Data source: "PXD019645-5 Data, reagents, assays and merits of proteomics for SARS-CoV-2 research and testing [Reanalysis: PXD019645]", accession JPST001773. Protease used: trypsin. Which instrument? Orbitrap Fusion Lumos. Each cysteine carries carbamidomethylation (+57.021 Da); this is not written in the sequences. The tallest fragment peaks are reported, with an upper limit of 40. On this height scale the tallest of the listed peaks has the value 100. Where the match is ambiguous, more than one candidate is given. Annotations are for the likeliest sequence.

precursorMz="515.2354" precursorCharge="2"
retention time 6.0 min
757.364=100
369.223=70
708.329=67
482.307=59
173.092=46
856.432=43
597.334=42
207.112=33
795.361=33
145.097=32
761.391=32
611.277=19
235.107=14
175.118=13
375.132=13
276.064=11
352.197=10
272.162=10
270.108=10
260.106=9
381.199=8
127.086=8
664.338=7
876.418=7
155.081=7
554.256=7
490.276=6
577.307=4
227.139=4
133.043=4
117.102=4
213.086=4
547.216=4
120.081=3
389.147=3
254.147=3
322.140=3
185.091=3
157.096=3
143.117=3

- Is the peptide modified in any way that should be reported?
  None.

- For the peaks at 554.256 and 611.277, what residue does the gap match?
  Observed 57.021, residue mass 57.021, matched to glycine (G).

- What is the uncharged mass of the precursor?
  By the relation M = (m/z − 1.00728) × 2, M is 1028.456 Da.

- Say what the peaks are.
  * 175.12 = y1
* 554.26 = y4
* 611.28 = y5
* 708.33 = y6
* 795.36 = y7
* 235.11 = b2
* 322.14 = b3
* 207.11 = a2
* 120.08 = immonium F

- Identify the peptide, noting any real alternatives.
  SFSPGSYER (99%)

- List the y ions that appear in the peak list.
  y1, y4, y5, y6 and y7.